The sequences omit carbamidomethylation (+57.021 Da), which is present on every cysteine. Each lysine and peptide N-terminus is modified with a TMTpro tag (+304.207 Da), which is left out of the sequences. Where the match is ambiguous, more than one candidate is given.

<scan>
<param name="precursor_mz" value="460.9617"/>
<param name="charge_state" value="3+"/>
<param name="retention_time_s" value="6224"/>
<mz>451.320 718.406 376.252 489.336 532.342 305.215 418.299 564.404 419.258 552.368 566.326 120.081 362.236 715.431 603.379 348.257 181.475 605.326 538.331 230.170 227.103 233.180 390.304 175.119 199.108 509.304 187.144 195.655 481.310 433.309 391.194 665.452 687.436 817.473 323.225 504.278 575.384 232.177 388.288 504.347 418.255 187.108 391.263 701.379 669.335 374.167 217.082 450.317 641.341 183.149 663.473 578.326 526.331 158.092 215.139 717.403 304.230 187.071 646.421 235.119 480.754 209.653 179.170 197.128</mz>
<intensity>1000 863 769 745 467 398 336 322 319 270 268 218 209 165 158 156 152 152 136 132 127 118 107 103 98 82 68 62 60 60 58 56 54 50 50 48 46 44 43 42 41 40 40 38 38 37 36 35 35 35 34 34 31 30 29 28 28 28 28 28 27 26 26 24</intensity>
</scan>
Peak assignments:
y1 +K: 451.320
y2 +L: 564.404
y3 +V: 663.473
b1 +L: 418.299
b2 +N: 532.342
b3 +A: 603.379
b4 +D: 718.406
b5 +V: 817.473
y1-H2O: 433.309
b4-NH3: 701.379
a1: 390.304
a2: 504.347
a3: 575.384
cleaved tag: 305.215
Peptide call: LNADVLK (0.98)
Mods: only the fixed ones | Calculated mass: 1379.8633 Da | Cleavages seen: 6 of 6 | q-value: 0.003 | Neutral mass: 1379.863 Da | Order not fixed by the main ion series: none

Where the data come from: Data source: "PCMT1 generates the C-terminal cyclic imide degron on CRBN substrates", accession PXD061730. The study covers Homo sapiens and Mus musculus. Conditions of this sample: run type: fraction series; material: hippocampus; tmt channels: wild type and Crbn knockout mice (4 each); fraction: 14. Proteins were subjected to digestion with trypsin. The peptide ions were fragmented by HCD; the mass spectrometer was Orbitrap Eclipse.